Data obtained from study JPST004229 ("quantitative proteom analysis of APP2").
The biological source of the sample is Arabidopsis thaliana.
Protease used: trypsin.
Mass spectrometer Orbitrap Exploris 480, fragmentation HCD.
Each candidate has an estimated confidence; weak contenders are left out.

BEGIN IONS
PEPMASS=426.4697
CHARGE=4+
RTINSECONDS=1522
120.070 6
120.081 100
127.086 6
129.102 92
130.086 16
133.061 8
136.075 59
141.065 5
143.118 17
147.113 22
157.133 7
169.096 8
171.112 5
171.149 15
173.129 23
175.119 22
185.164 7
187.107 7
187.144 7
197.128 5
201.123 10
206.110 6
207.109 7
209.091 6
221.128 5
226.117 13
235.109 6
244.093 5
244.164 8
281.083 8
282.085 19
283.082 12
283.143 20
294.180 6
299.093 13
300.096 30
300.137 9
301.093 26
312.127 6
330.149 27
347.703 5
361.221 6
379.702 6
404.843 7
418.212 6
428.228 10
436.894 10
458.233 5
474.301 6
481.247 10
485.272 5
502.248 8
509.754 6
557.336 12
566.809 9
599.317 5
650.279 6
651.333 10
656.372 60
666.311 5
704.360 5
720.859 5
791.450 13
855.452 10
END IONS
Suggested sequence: VVDQDKYPHM[Oxidation]LSVR
Probability: 99%
Not ruled out: none close
Modifications: oxidation on M10
Calculated mass: 1701.8508 Da
Intensity explained: 20%
Bonds covered: 7 of 13
Protein: Sm-like protein LSM2 (LSM2, Q1H595)
Protein positions: 45-58
Species: Arabidopsis thaliana
Neutral mass: 1701.850 Da
Order not fixed by the main ion series: D3-K6, H9-M10, S12-V13
Labelled peaks:
ion	m/z
Y immonium	136.08
y1	175.12
a2	171.15
y7-CH4SO	791.45
y5-CH4SO	557.34
y7(2+)	428.23
y7	855.45
y12(3+)	502.25
y8(2+)	509.75
y6(2+)	379.70
y3	361.22
y4	474.30
y6-CH4SO(2+)	347.70